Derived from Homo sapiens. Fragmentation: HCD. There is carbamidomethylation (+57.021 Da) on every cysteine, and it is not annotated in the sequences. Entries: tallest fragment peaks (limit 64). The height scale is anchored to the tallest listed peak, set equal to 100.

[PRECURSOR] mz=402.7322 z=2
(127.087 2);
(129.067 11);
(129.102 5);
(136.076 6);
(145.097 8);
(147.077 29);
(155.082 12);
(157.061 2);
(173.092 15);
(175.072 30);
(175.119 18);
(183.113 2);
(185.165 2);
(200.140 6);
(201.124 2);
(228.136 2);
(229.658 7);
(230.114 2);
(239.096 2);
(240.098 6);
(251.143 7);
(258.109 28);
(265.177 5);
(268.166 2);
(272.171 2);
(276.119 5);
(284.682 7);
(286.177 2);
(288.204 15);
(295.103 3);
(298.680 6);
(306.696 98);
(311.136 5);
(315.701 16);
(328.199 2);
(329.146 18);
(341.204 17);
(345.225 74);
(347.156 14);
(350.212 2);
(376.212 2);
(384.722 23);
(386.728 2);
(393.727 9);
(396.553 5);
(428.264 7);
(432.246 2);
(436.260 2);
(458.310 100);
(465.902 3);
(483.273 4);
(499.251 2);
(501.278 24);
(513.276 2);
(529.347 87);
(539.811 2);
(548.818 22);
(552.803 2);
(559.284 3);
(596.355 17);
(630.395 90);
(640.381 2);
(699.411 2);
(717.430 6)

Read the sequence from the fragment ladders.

Precursor m/z 402.7322 at 2+ works out to 803.450 Da neutral mass.

y ions in order from the C-terminus, measured from water plus a proton (19.018):
y1 175.119: +156.101 = R
y2 288.204: +113.085 = L/I
y3 345.225: +57.021 = G
y4 458.310: +113.085 = L/I
y5 529.347: +71.037 = A
y6 630.395: +101.048 = T
y7 717.430: +87.035 = S
Step from the last y ion to MH+: 87.03 = S

We read the b series from the N-terminus, starting from a proton (1.007):
b2 175.072: +174.065 = maybe S + S
b3 276.119: +101.047 = T
b4 347.156: +71.037 = A

The peptide in the match is SSTAIGIR, at 803.450 Da by calculation. Telling L from I takes more than these masses.

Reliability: confident, 99%
Identified fragments:
y4: 458.31
y6-H2O++: 306.70
y6: 630.40
y5: 529.35
y3: 345.23
b2: 175.07
a2: 147.08
b3-H2O: 258.11
y1: 175.12
b4-H2O: 329.15
y6++: 315.70
y2: 288.20
internal-TA: 173.09
b4: 347.16
internal-TA-H2O: 155.08
p-H2O++: 393.73
internal-TA-CO: 145.10
y4++: 229.66
y7: 717.43
y5++: 265.18
b3: 276.12
b2-H2O: 157.06
internal-TAI-H2O: 268.17
y7-H2O++: 350.21
y3-NH3: 328.20
b6-H2O: 499.25
y7-H2O: 699.41
internal-TAI: 286.18